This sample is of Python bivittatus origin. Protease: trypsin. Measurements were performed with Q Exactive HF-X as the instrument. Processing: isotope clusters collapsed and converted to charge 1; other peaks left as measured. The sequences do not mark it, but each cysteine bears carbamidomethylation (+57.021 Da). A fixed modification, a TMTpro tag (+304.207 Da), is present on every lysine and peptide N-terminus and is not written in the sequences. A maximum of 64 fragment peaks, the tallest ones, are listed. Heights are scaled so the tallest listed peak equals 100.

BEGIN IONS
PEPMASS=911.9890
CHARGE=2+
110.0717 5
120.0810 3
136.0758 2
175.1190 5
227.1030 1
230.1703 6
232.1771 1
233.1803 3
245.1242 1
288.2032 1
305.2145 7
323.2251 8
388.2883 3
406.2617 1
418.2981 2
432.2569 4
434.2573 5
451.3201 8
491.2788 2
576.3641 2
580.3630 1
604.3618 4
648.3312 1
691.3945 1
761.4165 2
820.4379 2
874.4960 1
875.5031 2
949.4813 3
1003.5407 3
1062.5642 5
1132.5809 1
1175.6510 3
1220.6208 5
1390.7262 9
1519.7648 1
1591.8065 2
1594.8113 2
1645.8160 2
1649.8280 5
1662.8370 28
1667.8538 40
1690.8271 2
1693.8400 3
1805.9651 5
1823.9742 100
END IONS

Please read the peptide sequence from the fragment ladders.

The neutral mass of the precursor (m/z 911.9890, 2+) is 1821.963 Da.

y-ion ladder, read starting at the C-terminus, from H2O plus a proton (19.018):
y1 175.1190: +156.1012 = R
y? 432.2569: +257.1379 = a gap (could be R + T, in either order)
y? 648.3312: +216.0743 = a gap (could be D + T, or E + S, in either order)
y? 761.4165: +113.0853 = L/I
y? 874.4960: +113.0795 = L/I
y? 1003.5407: +129.0447 = E
y? 1132.5809: +129.0402 = E
Last y ion to MH+: 690.39 = a gap, not read here

b ladder from the N-terminus, baseline proton = 1.007:
b1 434.2573: +433.2500 = E with the terminal +304.21
b2 491.2788: +57.0215 = G
b3 604.3618: +113.0830 = L/I
b4 691.3945: +87.0327 = S
b5 820.4379: +129.0434 = E
b6 949.4813: +129.0434 = E
b7 1062.5642: +113.0829 = L/I
b8 1175.6510: +113.0868 = L/I

These singly charged ions give only part of the sequence: EGLSEELL[gap 216.0743][gap 257.1379]R. I and L are not distinguished.

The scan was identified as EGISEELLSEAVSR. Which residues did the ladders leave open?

SE weighs 216.075, for the gap of 216.0743.
AVS weighs 257.138, for the gap of 257.1379.
Peptide mass: 1821.964 Da (calculated).

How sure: 0.99
Assigned peaks: 305.2145 is cleaved tag; 434.2573 is b1; 175.1190 is y1; 1062.5642 is b7; 432.2569 is y4; 604.3618 is b3; 949.4813 is b6; 1175.6510 is b8; 1003.5407 is y9; 820.4379 is b5; 491.2788 is b2; 576.3641 is a3; 761.4165 is y7; 648.3312 is y6; 1132.5809 is y10; 691.3945 is b4; 406.2617 is a1; 874.4960 is y8; 245.1242 is y2-17